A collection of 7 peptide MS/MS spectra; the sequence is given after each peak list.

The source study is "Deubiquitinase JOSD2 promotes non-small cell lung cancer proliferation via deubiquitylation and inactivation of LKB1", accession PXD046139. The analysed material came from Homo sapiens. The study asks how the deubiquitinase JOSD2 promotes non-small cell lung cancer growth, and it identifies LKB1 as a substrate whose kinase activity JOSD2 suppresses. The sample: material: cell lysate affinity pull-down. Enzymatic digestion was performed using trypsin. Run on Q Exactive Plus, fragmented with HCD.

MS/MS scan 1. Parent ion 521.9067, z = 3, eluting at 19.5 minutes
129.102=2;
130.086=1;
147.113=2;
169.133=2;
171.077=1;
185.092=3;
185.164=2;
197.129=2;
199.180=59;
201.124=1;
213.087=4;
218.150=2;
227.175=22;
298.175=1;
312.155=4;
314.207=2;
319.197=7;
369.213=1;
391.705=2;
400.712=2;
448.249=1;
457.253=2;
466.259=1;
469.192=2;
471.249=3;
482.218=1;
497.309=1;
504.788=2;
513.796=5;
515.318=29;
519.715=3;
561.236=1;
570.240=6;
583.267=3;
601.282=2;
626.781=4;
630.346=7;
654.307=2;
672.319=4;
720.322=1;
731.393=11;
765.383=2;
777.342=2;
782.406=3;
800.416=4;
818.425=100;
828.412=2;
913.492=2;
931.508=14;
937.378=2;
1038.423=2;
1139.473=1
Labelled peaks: {"570.240": "y9(2+)", "626.781": "y10(2+)", "312.155": "b3", "213.087": "b2", "185.092": "a2", "519.715": "y8(2+)", "583.267": "y4", "777.342": "y6", "937.378": "y7", "1038.423": "y8", "469.192": "y7(2+)", "1139.473": "y9", "561.236": "y9-18(2+)", "482.218": "y3", "720.322": "y5"}
Best match: DPVITTC[+57.0215]GHTFC[+57.0215]R (confidence 90%)
PTMs: carbamidomethylation on C7 and carbamidomethylation on C12; Molecular formula: C65H102N20O21S2; Cleavages seen: 9 of 12; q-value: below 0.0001; Source protein: E3 ubiquitin-protein ligase TRAF7 (TRAF7, Q6Q0C0)

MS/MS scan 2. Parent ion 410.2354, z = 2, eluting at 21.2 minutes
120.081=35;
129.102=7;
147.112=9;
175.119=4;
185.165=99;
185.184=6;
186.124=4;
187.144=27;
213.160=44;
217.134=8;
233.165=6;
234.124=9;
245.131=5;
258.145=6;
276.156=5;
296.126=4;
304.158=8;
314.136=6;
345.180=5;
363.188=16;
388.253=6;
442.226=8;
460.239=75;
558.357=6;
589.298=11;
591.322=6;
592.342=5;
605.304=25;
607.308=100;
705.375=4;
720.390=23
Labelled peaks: {"607.308": "y5", "185.165": "a2", "460.239": "y4", "213.160": "b2", "120.081": "imm(F)", "720.390": "y6", "363.188": "y3", "589.298": "y5-18", "147.112": "y1", "442.226": "y4-18", "304.158": "y5(2+)", "129.102": "y1-18", "258.145": "y2-18", "314.136": "internal PSE", "276.156": "y2", "345.180": "y3-18", "296.126": "internal PSE-18"}
Best match: VLFPSEK (confidence 99%)
PTMs: none; Molecular formula: C39H62N8O11; Cleavages seen: 6 of 6; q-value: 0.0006; Source protein: Ubiquitin carboxyl-terminal hydrolase 42 (USP42, Q9H9J4)

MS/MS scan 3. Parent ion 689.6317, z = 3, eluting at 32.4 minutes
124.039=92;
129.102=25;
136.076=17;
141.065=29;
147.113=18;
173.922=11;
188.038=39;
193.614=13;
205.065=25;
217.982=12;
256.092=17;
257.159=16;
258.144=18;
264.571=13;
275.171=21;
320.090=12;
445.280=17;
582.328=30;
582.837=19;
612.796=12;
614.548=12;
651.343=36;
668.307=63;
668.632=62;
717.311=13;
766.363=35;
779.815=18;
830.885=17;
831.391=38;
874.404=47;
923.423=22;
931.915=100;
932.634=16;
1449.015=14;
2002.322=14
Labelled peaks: {"931.915": "y16(2+)", "874.404": "y15(2+)", "651.343": "y11(2+)", "766.363": "y13(2+)", "141.065": "b2-64", "129.102": "y1-18", "205.065": "b2", "275.171": "y2", "147.113": "y1", "258.144": "y2-17", "830.885": "y14(2+)", "445.280": "y4", "256.092": "b3-64", "257.159": "y2-18", "320.090": "b3"}
Best match: GM[+15.9949]DSEDDLRDEVEDAVQK (confidence 90%)
PTMs: oxidation on M2; Molecular formula: C81H131N23O38S; Cleavages seen: 8 of 17; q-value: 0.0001; Source protein: OTU domain-containing protein 3 (OTUD3, Q5T2D3)

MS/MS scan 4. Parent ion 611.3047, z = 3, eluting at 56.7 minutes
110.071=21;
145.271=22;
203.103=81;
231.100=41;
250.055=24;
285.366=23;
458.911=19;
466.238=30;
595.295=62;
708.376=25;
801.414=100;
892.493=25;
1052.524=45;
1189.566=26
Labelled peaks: {"801.414": "y13(2+)", "203.103": "a2", "595.295": "y9(2+)", "1052.524": "y8", "231.100": "b2", "466.238": "y3", "1189.566": "y9", "708.376": "y5", "892.493": "y7", "110.071": "imm(H)"}
Best match: TEGELIHC[+57.0215]LAELYQR (confidence 90%)
PTMs: carbamidomethylation on C8; Molecular formula: C79H126N22O26S; Cleavages seen: 6 of 14; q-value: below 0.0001; Source protein: Treslin (TICRR, Q7Z2Z1)

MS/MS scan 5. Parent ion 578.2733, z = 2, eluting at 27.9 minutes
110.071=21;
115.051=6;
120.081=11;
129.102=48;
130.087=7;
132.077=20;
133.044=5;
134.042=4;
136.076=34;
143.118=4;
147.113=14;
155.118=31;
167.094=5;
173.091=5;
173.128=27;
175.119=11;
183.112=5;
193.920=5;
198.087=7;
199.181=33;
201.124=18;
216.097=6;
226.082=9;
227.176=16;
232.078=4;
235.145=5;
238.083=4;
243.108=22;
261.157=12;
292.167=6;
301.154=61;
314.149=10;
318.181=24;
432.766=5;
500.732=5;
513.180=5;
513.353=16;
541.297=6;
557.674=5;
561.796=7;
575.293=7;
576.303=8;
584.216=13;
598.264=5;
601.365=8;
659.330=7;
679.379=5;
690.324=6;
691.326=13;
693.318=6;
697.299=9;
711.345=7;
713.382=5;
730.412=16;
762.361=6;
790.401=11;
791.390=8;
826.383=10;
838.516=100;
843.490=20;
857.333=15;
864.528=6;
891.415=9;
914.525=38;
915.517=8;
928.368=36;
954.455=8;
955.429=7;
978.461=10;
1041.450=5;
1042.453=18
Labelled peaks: {"173.128": "a2", "201.124": "b2", "1042.453": "y8", "120.081": "imm(F)", "175.119": "y1", "978.461": "y8-64", "826.383": "y6", "955.429": "y7", "711.345": "y5", "598.264": "y4", "183.112": "b2-18"}
Best match: LSEDLM[+15.9949]EFR (confidence 90%)
PTMs: oxidation on M6; Molecular formula: C49H78N12O18S; Cleavages seen: 6 of 8; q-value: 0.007; Source protein: E3 ubiquitin-protein ligase TRAF7 (TRAF7, Q6Q0C0)

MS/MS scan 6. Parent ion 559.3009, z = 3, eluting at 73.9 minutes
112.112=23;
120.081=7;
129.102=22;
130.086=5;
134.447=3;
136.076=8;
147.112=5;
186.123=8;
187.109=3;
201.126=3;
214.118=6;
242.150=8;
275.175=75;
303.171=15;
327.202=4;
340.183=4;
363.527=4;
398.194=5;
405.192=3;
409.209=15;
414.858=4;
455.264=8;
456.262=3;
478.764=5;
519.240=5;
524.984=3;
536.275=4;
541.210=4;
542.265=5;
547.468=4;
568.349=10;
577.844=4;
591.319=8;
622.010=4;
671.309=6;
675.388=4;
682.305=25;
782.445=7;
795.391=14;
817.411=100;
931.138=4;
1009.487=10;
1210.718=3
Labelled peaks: {"682.305": "y5", "129.102": "y1-18", "795.391": "y6", "1009.487": "y8", "568.349": "b5", "186.123": "a2", "136.076": "imm(Y)", "455.264": "b4", "782.445": "b7", "214.118": "b2", "519.240": "y4", "130.086": "y1-17", "147.112": "y1", "398.194": "y6(2+)", "327.202": "b3", "405.192": "y3"}
Best match: NVIQLVDVLYNEEK (confidence 99%)
PTMs: none; Molecular formula: C75H122N18O25; Cleavages seen: 11 of 13; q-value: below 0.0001; Source protein: Serine/threonine-protein kinase STK11 (STK11, Q15831)

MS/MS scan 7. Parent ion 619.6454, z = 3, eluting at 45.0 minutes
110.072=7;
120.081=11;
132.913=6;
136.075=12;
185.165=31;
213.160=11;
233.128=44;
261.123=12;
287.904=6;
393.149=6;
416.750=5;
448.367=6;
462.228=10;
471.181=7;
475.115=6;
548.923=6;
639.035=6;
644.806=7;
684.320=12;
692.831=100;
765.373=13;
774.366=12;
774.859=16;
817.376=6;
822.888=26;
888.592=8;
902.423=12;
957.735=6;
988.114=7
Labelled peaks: {"692.831": "y10(2+)", "233.128": "internal PY-28", "185.165": "a2", "822.888": "y12(2+)", "765.373": "y5", "261.123": "internal PY", "902.423": "y6", "136.075": "imm(Y)", "774.366": "y11(2+)", "684.320": "y10-17(2+)", "120.081": "imm(F)", "213.160": "b2", "110.072": "imm(H)"}
Best match: VLPYPFTHHWQFER (confidence 90%)
PTMs: none; Molecular formula: C91H121N23O20; Cleavages seen: 5 of 13; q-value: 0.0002; Source protein: U3 small nucleolar RNA-associated protein 14 homolog A (UTP14A, Q9BVJ6)